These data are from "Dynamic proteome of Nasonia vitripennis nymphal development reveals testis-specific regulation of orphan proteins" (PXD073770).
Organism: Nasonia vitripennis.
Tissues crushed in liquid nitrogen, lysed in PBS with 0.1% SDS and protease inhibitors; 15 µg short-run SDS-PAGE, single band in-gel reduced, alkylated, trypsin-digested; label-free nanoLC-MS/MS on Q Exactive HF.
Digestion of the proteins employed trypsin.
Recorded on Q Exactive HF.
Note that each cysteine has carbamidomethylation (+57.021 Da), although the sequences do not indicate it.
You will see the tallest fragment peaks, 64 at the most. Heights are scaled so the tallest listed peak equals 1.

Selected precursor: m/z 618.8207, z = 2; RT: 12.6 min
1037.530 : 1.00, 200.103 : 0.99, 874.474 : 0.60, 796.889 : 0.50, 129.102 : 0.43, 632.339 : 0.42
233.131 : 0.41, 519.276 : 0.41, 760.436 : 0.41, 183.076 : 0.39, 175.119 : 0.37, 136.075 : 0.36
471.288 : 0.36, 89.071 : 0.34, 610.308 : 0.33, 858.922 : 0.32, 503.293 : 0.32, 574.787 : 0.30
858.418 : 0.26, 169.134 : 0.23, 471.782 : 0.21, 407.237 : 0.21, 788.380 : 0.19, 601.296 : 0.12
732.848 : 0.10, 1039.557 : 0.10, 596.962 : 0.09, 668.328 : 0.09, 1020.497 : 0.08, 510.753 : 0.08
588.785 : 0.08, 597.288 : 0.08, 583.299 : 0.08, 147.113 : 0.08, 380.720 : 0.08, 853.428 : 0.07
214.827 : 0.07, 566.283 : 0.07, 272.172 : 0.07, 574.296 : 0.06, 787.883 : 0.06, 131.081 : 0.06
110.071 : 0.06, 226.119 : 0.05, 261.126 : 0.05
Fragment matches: 136.075 imm Y | 175.119 y1 | 183.076 b2-NH3 | 200.103 b2 | 380.720 y6 2+ | 503.293 y4 | 510.753 y8-NH3 2+ | 519.276 y8 2+ | 574.296 y9-H2O 2+ | 574.787 y9-NH3 2+ | 583.299 y9 2+ | 610.308 precursor-NH3 2+ | 632.339 y5 | 760.436 y6 | 874.474 y7 | 1020.497 y8-NH3 | 1037.530 y8
Interpretation: AQYNKENTIR (very high, 99%)
Modified residues: none | Molecular formula: C52H85N17O18 | Matched intensity: 57% | Source protein: DAD domain-containing protein (A0A7M7M662) | Organism: Nasonia vitripennis | Neutral mass: 1235.627 Da | Order taken from the database: N7-I9